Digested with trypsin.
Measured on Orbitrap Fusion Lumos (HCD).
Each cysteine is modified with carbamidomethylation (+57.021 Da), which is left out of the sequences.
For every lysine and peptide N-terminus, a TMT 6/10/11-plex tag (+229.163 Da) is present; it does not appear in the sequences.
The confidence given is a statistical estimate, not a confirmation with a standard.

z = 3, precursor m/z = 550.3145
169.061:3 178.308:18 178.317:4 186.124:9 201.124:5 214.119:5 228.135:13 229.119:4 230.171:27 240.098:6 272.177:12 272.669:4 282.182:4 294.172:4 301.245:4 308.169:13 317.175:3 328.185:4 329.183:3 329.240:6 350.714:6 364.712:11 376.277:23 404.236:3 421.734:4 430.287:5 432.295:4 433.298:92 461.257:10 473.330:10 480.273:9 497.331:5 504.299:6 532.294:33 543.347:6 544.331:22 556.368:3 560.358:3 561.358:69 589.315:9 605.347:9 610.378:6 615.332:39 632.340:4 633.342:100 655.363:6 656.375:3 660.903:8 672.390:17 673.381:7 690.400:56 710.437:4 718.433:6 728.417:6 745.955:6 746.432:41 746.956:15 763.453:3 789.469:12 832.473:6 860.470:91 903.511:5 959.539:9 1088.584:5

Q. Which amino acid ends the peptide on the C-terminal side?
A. K, that is, lysine.

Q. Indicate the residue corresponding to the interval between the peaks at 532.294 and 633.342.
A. A difference of 101.048 is observed; it matches threonine (T), residue mass 101.048.

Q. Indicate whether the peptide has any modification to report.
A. Negative.

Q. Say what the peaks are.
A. 186.124 [int(NV-CO)]; 201.124 [int(VE-CO)]; 214.119 [int(NV)]; 228.135 [int(LN)]; 229.119 [int(VE)]; 230.171 [intact tag]; 272.669 [y3-NH3^2]; 329.183 [int(TLN)]; 376.277 [y1]; 404.236 [b2]; 433.298 [y2]; 461.257 [b3]; 504.299 [a4]; 532.294 [b4]; 543.347 [y3-H2O]; 544.331 [y3-NH3]; 561.358 [y3]; 605.347 [a5]; 615.332 [b5-H2O]; 633.342 [b5]; 672.390 [y4-H2O]; 690.400 [y4]; 718.433 [a6]; 728.417 [b6-H2O]; 746.432 [b6]; 789.469 [y5]; 832.473 [a7]; 860.470 [b7]; 903.511 [y6]; 959.539 [b8]; 1088.584 [b9]

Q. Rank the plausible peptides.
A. SSGATLNVEQGK [high, 99%]

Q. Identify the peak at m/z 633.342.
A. The ion b5 gives the peak at m/z 633.342; it corresponds to the first 5 residues (SSGAT), charge 1+.

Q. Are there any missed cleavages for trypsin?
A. Zero missed sites.

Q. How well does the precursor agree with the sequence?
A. Using the theoretical m/z of 550.3139, one obtains an error of +1.2 ppm.